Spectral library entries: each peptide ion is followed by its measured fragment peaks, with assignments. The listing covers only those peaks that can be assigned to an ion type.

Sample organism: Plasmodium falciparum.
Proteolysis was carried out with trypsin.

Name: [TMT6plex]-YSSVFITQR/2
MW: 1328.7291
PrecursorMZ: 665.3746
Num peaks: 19
101.071 4 immonium Q
112.087 6 immonium R-NH3
120.081 19 immonium F
136.075 17 immonium Y
158.092 7 y1-NH3
175.119 37 y1
230.170 100 whole tag
286.150 5 y2-NH3
365.238 12 a1
387.196 6 y3-NH3
393.234 8 b1
480.263 5 b2
567.296 10 b3
656.363 6 prec-H2O^2+
813.432 31 b5
926.513 13 b6
937.509 17 y8
1009.553 4 b7-H2O
1027.560 4 b7
Estimated confidence: 99%